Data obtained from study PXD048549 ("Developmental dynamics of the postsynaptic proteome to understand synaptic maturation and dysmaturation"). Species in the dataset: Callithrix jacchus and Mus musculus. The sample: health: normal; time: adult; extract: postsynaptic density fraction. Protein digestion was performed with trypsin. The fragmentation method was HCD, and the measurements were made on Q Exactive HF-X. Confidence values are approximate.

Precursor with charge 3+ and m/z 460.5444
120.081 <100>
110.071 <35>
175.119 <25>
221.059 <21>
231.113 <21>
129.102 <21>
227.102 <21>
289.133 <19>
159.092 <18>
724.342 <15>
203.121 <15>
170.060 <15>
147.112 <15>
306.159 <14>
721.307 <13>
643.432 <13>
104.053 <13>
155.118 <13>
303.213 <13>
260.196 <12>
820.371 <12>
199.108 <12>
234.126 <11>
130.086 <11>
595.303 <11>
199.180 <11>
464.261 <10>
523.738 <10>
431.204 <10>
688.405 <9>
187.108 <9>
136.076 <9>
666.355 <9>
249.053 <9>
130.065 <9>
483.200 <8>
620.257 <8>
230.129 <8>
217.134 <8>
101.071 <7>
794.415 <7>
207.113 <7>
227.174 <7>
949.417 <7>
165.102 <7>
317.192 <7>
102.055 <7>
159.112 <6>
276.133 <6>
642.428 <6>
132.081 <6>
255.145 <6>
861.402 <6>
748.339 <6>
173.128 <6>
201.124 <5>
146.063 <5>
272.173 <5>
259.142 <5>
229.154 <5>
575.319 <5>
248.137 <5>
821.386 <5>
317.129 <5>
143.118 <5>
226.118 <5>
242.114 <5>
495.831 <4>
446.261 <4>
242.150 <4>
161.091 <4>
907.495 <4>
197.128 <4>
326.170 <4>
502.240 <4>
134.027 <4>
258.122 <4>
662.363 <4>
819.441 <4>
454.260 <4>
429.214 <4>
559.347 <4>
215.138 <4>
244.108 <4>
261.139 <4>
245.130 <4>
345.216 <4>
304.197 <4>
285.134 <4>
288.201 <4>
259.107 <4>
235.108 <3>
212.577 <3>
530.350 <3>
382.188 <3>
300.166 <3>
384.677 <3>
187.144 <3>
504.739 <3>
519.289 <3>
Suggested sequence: WFPEVTHFC[Carboxymethyl]R [99%]
Mods: carboxymethylation on C9; Elemental formula: C65H86N16O16S; Calculated mass: 1378.6128 Da; Precursor error: -1.1 ppm; Share of listed intensity explained: 30%; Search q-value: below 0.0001; Observed mass: 1378.611 Da; Stretches of unproven order: W1-F2, F8-C9
Annotation: 102.055 E immonium, 110.071 H immonium, 120.081 F immonium, 159.092 W immonium, 175.119 y1, 306.159 a2, 326.170 int PEV, 431.204 b3, 483.200 y3, 523.738 y8 2+, 620.257 y4, 721.307 y5, 820.371 y6, 949.417 y7
Likely also present: SC[Carboxymethyl]LLLQFTDKR [z=3] - 249.053 b2, 303.213 y2, 519.289 y4, 666.355 y5, 794.415 y6, 907.495 y7